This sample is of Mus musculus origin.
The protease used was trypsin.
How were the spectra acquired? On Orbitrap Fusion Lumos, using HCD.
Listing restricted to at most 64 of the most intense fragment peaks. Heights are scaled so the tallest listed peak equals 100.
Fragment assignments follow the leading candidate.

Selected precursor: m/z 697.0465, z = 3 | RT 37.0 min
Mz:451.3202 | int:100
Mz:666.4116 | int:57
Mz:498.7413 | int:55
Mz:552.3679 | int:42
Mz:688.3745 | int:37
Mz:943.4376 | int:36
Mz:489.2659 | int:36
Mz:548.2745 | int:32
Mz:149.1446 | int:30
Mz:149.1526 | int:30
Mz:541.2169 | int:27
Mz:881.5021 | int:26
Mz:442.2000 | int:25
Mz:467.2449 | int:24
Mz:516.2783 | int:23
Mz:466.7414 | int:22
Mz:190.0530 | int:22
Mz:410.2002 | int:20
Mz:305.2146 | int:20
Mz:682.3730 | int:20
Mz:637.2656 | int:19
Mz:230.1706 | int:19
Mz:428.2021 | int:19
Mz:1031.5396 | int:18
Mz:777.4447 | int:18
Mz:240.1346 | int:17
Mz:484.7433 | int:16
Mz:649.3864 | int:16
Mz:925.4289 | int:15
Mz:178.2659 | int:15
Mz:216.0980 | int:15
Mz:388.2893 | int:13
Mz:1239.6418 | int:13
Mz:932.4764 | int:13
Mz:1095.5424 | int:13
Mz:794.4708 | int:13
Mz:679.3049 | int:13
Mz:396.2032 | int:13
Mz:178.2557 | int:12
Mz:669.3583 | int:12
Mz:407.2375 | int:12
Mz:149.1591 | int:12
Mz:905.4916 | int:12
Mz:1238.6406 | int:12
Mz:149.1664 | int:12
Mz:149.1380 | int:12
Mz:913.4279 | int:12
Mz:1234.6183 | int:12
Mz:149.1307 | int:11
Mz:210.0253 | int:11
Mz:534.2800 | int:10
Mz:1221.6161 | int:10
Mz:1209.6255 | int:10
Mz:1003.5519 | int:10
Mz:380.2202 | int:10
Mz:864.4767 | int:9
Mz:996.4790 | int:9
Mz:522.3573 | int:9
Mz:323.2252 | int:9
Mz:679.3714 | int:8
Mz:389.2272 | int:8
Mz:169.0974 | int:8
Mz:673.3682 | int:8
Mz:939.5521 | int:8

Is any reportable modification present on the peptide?
Yes; acetylation on the N-terminus, oxidation on M1, oxidation on M2 and a TMTpro tag on K15.

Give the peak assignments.
451.3202: y1 +K[TMTpro]
552.3679: y2 +T
666.4116: y3 +N
794.4708: y4 +Q
881.5021: y5 +S
190.0530: b1 +[Acetyl]-M[Oxidation]
442.2000: b7^2
996.4790: b8 +L
498.7413: b8^2
1095.5424: b9 +V
548.2745: b9^2
649.3864: y3-NH3
777.4447: y4-NH3
389.2272: y4-NH3^2
864.4767: y5-NH3
932.4764: b8-CH4SO
1031.5396: b9-CH4SO
305.2146: intact tag

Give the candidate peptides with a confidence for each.
[Acetyl]-M[Oxidation]M[Oxidation]GHRPVLVLSQNTK[TMTpro]
P(correct): 99%

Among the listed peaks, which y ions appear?
y1, y2, y3, y4 and y5.